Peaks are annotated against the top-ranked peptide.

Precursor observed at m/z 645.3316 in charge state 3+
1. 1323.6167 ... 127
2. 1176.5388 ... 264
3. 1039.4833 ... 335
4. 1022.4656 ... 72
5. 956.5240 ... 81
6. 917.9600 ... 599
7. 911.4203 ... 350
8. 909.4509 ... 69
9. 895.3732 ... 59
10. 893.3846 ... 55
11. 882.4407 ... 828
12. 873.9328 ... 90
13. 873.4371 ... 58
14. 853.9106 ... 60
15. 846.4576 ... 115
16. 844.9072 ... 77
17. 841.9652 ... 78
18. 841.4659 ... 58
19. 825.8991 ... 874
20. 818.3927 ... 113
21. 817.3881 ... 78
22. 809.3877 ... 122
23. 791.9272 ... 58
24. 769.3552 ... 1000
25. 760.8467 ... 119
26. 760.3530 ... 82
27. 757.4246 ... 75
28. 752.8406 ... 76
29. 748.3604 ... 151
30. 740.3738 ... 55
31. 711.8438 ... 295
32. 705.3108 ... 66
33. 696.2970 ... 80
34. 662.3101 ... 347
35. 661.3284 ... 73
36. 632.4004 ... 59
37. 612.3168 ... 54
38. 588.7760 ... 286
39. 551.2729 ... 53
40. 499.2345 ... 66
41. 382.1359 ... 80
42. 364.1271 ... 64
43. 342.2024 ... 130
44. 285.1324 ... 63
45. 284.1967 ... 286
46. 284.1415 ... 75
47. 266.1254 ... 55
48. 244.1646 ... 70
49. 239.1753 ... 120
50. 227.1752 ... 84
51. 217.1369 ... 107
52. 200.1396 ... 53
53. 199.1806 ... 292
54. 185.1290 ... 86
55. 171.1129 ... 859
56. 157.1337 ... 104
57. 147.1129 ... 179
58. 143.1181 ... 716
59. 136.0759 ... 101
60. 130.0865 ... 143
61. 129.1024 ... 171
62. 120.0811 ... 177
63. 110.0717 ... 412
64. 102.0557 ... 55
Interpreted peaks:
147.1129: y(1)
661.3284: y(6)
748.3604: y(7)
911.4203: y(8)
1039.4833: y(9)
1176.5388: y(10)
588.7760: y(10)^2+
1323.6167: y(11)
662.3101: y(11)^2+
711.8438: y(12)^2+
769.3552: y(13)^2+
825.8991: y(14)^2+
882.4407: y(15)^2+
917.9600: y(16)^2+
171.1129: b(2)
284.1967: b(3)
129.1024: y(1)-H2O
130.0865: y(1)-NH3
1022.4656: y(9)-NH3
760.3530: y(13)-H2O^2+
760.8467: y(13)-NH3^2+
817.3881: y(14)-NH3^2+
873.4371: y(15)-H2O^2+
873.9328: y(15)-NH3^2+
909.4509: y(16)-NH3^2+
143.1181: a(2)
157.1337: int AL-CO
185.1290: int AL
199.1806: int LI-CO
227.1752: int LI
266.1254: int HQ
342.2024: int LID
499.2345: int DVFH
102.0557: imm(E)
110.0717: imm(H)
120.0811: imm(F)
136.0759: imm(Y)
Sequences that fit:
  VALIDVFHQYSGREGDK (secure)
Elemental formula: C86H132N24O27
Mass error: +1.9 ppm
Matched intensity: 83%
Bond coverage: 12 of 16
From protein: Protein S100-B (S100b, P50114)
Observed mass: 1932.973 Da
Cleavage: one end was not made by the enzyme
Order not shown by the fragments: G12-D16

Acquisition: The origin of the sample is Mus musculus. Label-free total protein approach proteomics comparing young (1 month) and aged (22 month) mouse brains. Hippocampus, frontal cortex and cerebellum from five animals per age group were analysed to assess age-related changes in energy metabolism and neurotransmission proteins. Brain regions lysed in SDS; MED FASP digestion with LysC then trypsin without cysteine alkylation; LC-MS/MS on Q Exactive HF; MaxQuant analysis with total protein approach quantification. Sample conditions: strain: C57BL/10J; extract: SDS lysate, MED FASP LysC and trypsin digest. The sample was digested using trypsin. The instrument was Q Exactive HF, and the fragmentation method was HCD.